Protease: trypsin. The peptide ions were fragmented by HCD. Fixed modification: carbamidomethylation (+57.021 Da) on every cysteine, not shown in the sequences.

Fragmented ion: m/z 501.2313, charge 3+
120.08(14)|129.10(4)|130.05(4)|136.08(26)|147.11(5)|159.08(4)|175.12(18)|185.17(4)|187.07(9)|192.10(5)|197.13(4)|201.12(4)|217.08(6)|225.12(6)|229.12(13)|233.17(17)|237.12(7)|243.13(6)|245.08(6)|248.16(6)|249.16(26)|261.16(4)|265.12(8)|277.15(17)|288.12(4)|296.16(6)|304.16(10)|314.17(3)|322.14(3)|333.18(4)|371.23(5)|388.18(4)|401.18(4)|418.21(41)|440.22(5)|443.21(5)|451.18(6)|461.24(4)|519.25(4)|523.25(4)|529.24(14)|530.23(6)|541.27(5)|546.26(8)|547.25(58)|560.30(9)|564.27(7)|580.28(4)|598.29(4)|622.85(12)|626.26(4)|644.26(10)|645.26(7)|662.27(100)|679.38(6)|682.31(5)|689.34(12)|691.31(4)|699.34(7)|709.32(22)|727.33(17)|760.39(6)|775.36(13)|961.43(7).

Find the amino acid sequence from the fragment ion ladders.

The precursor is at m/z 501.2313, its charge is 3+, and its neutral mass is 1500.672 Da.

For the y series, read from the C-terminus and start from water plus a proton (19.018):
y1 175.12: +156.10 = R
y2 304.16: +129.04 = E
y3 418.21: +114.05 = N
y4 547.25: +129.04 = E
y5 662.27: +115.02 = D
y6 775.36: +113.09 = L/I
y? 961.43: +186.07 = possibly W, or A + D, or E + G (order not shown)
From: last y ion; to: whole peptide (MH+); difference: 540.25 = a gap, left open

b ladder, starting at 1.007 for a proton, read from the N-terminus:
b2 277.15: +276.14 = possibly L/I + Y (order not shown)
b3 440.22: +163.07 = Y
b4 541.27: +101.05 = T
b5 598.29: +57.02 = G
b6 727.33: +129.04 = E

Sequence with mass gaps: [gap 276.14]YTGELDENER. Any L could be I.

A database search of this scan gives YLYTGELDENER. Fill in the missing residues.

276.14 Da is YL, whose residues add up to 276.147.
Peptide mass: 1500.673 Da (calculated).

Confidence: confident
Annotated peaks: y5 = 662.27 | y4 = 547.25 | y3 = 418.21 | a2 = 249.16 | immonium Y = 136.08 | b6-H2O = 709.32 | y1 = 175.12 | b6 = 727.33 | b2 = 277.15 | y4-H2O = 529.24 | internal LD = 229.12 | y6 = 775.36 | y5-H2O = 644.26 | y2 = 304.16 | internal GE = 187.07 | y4-H2O++ = 265.12 | a6 = 699.34 | y8 = 961.43 | internal EL = 243.13 | internal DE = 245.08 | internal EL-H2O = 225.12 | internal YTGE = 451.18 | internal DE-CO = 217.08 | b4 = 541.27 | b3 = 440.22 | internal LD-CO = 201.12 | b5 = 598.29 | internal TGE = 288.12 | y3-NH3 = 401.18 | b5-H2O = 580.28 | b4-H2O = 523.25 | internal TG = 159.08 | y6++ = 388.18 | internal YTG = 322.14